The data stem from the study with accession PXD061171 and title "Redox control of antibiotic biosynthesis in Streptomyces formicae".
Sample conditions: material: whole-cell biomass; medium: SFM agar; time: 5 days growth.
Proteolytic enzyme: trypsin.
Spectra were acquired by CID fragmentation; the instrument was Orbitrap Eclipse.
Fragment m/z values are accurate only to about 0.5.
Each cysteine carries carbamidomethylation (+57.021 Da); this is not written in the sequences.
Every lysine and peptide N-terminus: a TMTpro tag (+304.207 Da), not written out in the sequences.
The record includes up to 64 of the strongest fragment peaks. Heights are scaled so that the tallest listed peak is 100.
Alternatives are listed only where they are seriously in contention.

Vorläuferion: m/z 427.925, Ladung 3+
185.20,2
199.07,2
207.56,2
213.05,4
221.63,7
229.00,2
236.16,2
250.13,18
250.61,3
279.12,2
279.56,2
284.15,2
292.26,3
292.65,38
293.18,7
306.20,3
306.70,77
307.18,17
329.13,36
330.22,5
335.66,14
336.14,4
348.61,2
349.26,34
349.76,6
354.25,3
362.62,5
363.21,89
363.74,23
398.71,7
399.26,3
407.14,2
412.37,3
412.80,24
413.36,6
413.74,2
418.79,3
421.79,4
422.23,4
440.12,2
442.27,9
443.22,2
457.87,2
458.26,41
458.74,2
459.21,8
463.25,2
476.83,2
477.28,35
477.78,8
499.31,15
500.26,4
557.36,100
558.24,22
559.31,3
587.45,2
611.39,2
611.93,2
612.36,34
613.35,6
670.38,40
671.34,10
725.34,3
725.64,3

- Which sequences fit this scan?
  HGLIVEPGR
Probability: 0.99
Runners-up: -

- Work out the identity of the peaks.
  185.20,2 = ?
199.07,2 = ?
207.56,2 = ?
213.05,4 = ?
221.63,7 = ?
229.00,2 = ?
236.16,2 = ?
250.13,18 = b2++
250.61,3 = ?
279.12,2 = ?
279.56,2 = ?
284.15,2 = ?
292.26,3 = ?
292.65,38 = ?
293.18,7 = ?
306.20,3 = ?
306.70,77 = b3++
307.18,17 = ?
329.13,36 = y3+
330.22,5 = ?
335.66,14 = y6++
336.14,4 = ?
348.61,2 = ?
349.26,34 = ?
349.76,6 = ?
354.25,3 = ?
362.62,5 = ?
363.21,89 = b4++
363.74,23 = ?
398.71,7 = ?
399.26,3 = ?
407.14,2 = ?
412.37,3 = ?
412.80,24 = b5++
413.36,6 = ?
413.74,2 = ?
418.79,3 = ?
421.79,4 = ?
422.23,4 = ?
440.12,2 = ?
442.27,9 = b1+
443.22,2 = b1+ M+1
457.87,2 = ?
458.26,41 = y4+
458.74,2 = ?
459.21,8 = ?
463.25,2 = ?
476.83,2 = ?
477.28,35 = b6++
477.78,8 = ?
499.31,15 = b2+
500.26,4 = b2+ M+1
557.36,100 = y5+
558.24,22 = y5+ M+1
559.31,3 = ?
587.45,2 = ?
611.39,2 = ?
611.93,2 = ?
612.36,34 = b3+
613.35,6 = b3+ M+1
670.38,40 = y6+
671.34,10 = y6+ M+1
725.34,3 = ?
725.64,3 = ?

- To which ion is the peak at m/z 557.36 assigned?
  The peak at m/z 557.36 is assigned to y5+, which represents the last 5 residues (VEPGR), charge 1+.

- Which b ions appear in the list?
  b1, b2, b3, b4, b5 and b6.

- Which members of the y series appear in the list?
  y3, y4, y5 and y6.

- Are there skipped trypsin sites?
  No missed sites.